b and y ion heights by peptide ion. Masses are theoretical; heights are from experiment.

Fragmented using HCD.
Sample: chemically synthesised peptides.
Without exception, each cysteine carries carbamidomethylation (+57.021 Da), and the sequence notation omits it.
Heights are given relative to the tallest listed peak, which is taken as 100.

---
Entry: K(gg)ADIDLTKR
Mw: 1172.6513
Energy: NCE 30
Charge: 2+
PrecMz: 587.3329
peak_mz: [860.484, 931.521, 632.373, 745.457, 517.346, 175.119, 314.182, 429.209, 404.262, 657.320, 542.293, 303.214, 770.404, 999.547, 871.452, 430.745, 466.264]
abundance: [100, 50, 38, 36, 27, 20, 20, 20, 13, 9, 8, 6, 4, 4, 3, 2, 2]
ion: ["y7", "y8", "y5", "y6", "y4", "y1", "b2", "b3", "y3", "b5", "b4", "y2", "b6", "b8", "b7", "y7^2", "y8^2"]

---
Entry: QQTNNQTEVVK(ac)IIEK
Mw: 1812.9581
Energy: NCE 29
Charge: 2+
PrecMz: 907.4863
peak_mz: [389.239, 672.429, 502.324, 1100.656, 771.497, 276.155, 147.113, 999.608, 257.124, 870.566, 1557.848, 1228.715, 1342.758, 1456.801, 1142.544, 358.172, 586.258]
abundance: [100, 81, 69, 68, 53, 46, 41, 38, 37, 36, 29, 23, 19, 15, 7, 6, 6]
ion: ["y3", "y5", "y4", "y9", "y6", "y2", "y1", "y8", "b2", "y7", "y13", "y10", "y11", "y12", "b10", "b3", "b5"]

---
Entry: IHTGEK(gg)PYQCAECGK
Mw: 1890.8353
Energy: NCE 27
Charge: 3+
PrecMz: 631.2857
peak_mz: [251.150, 724.275, 1112.450, 556.729, 852.334, 821.353, 564.245, 780.400, 364.165, 520.762, 677.798, 352.198, 1015.397, 764.846, 493.208, 204.134, 538.262, 584.791, 390.704, 770.830, 439.230, 889.883, 426.671, 147.113, 362.641, 664.806, 742.319, 1040.516, 700.325, 1168.575, 409.219]
abundance: [100, 81, 58, 41, 39, 36, 30, 26, 25, 18, 17, 16, 16, 15, 13, 12, 12, 12, 10, 9, 6, 6, 5, 4, 3, 3, 3, 3, 2, 2, 1]
ion: ["b2", "y6", "y9", "y9^2", "y7", "y13^2", "y5", "b6", "y3", "b8^2", "y10^2", "b3", "y8", "b12^2", "y4", "y2", "b5", "b9^2", "b6^2", "y12^2", "b7^2", "y14^2", "y7^2", "y1", "y6^2", "b10^2", "y11^2", "b8", "b11^2", "b9", "b4"]

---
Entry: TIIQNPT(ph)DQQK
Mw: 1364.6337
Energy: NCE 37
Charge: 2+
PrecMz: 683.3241
peak_mz: [215.139, 518.257, 147.113, 403.230, 275.171, 910.367, 796.324, 398.665]
abundance: [100, 27, 14, 14, 12, 9, 8, 6]
ion: ["b2", "y4", "y1", "y3", "y2", "y7", "y6", "y6^2"]

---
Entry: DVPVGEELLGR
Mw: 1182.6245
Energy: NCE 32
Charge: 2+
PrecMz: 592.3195
peak_mz: [773.415, 485.272, 969.536, 872.484, 587.351, 215.103, 716.394, 175.119, 458.309, 232.140, 345.224, 312.155, 436.745]
abundance: [100, 66, 36, 32, 11, 7, 6, 5, 5, 4, 4, 3, 1]
ion: ["y7", "y9^2", "y9", "y8", "y5", "b2", "y6", "y1", "y4", "y2", "y3", "b3", "y8^2"]

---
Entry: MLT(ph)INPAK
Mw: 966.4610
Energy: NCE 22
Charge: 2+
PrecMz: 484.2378
peak_mz: [723.344, 245.132, 836.428, 315.203, 429.246, 418.717, 147.113, 426.146, 542.330, 653.273]
abundance: [100, 74, 63, 32, 28, 24, 22, 22, 22, 10]
ion: ["y6", "b2", "y7", "y3", "y4", "y7^2", "y1", "b3", "y5", "b5"]

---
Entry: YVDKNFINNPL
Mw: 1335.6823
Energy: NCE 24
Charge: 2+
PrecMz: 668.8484
peak_mz: [229.155, 1108.542, 554.775, 343.198, 1074.558, 994.499, 880.456, 263.139, 603.301, 457.241, 767.372, 570.325, 620.304, 132.102, 378.166, 497.753, 959.531, 1173.626]
abundance: [100, 35, 13, 12, 12, 11, 10, 7, 7, 5, 5, 3, 3, 2, 2, 2, 1, 1]
ion: ["y2", "b9", "b9^2", "y3", "y9", "b8", "b7", "b2", "b10^2", "y4", "b6", "y5", "b5", "y1", "b3", "b8^2", "y8", "y10"]

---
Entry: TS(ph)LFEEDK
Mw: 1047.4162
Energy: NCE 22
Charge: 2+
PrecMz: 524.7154
peak_mz: [667.293, 780.377, 520.225, 262.140, 269.053, 391.182, 147.113, 947.376, 382.137, 529.206, 390.692, 658.248]
abundance: [100, 51, 49, 38, 29, 20, 15, 13, 7, 7, 5, 4]
ion: ["y5", "y6", "y4", "y2", "b2", "y3", "y1", "y7", "b3", "b4", "y6^2", "b5"]

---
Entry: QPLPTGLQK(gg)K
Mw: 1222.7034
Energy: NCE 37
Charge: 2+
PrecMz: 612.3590
peak_mz: [885.515, 389.251, 147.113, 687.415, 788.462, 443.261, 630.393, 998.599, 339.203, 517.309, 226.119, 1077.605]
abundance: [100, 87, 74, 67, 51, 47, 32, 30, 26, 20, 17, 17]
ion: ["y7", "y2", "y1", "y5", "y6", "y7^2", "y4", "y8", "b3", "y3", "b2", "b9"]

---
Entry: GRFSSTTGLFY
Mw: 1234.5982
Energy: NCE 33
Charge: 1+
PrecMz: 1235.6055
peak_mz: [1054.532, 214.130, 329.150, 907.463, 535.262, 361.198, 794.379, 448.230, 737.358, 636.310, 499.255, 600.303]
abundance: [100, 57, 43, 34, 25, 22, 22, 21, 21, 17, 14, 13]
ion: ["b10", "b2", "y2", "b9", "b5", "b3", "b8", "b4", "b7", "b6", "y4", "y5"]

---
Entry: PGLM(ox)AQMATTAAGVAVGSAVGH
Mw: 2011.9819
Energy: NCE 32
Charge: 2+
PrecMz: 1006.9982
peak_mz: [213.098, 156.077, 527.257, 415.201, 697.363, 614.297, 312.167, 1197.622, 745.337, 853.453, 626.326, 924.490, 1096.575, 1268.659, 1399.700, 995.527, 486.238, 268.166, 470.236, 383.204, 816.374, 155.081, 1316.634, 1160.544, 1217.565, 1018.470, 917.422]
abundance: [100, 76, 60, 47, 43, 38, 35, 34, 31, 31, 29, 29, 27, 27, 27, 26, 25, 22, 20, 19, 18, 14, 11, 9, 9, 8, 7]
ion: ["y2", "y1", "y6", "b4", "y8", "b6", "y3", "y14", "b7", "y10", "y7", "y11", "y13", "y15", "y16", "y12", "b5", "b3", "y5", "y4", "b8", "b2", "b14", "b12", "b13", "b10", "b9"]

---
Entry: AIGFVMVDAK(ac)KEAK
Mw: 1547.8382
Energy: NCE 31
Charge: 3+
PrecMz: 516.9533
peak_mz: [682.866, 1061.566, 831.457, 930.525, 580.821, 531.287, 185.128, 147.113, 716.430, 465.766, 645.393, 242.150, 654.355, 475.287, 218.150, 1160.634, 739.408, 347.193, 358.719]
abundance: [100, 46, 45, 42, 37, 34, 27, 26, 18, 14, 12, 11, 11, 10, 9, 8, 4, 3, 3]
ion: ["y12^2", "y9", "y7", "y8", "y10^2", "y9^2", "b2", "y1", "y6", "y8^2", "y5", "b3", "y11^2", "y4", "y2", "y10", "y13^2", "y3", "y6^2"]

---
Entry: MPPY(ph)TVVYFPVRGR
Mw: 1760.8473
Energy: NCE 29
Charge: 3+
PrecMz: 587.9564
peak_mz: [767.384, 815.911, 584.363, 229.101, 597.343, 731.431, 894.494, 447.751, 497.285, 546.819]
abundance: [100, 33, 13, 9, 7, 7, 4, 2, 2, 2]
ion: ["y12^2", "y13^2", "y5", "b2", "y10^2", "y6", "y7", "y7^2", "y8^2", "y9^2"]

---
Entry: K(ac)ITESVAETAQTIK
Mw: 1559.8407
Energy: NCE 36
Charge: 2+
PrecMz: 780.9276
peak_mz: [661.388, 284.197, 790.430, 385.245, 861.468, 1277.658, 147.113, 560.340, 361.245, 1047.568, 489.303, 960.536, 1176.611, 260.197, 514.287]
abundance: [100, 66, 59, 37, 36, 36, 23, 23, 22, 21, 18, 12, 11, 8, 3]
ion: ["y6", "b2", "y7", "b3", "y8", "y12", "y1", "y5", "y3", "y10", "y4", "y9", "y11", "y2", "b4"]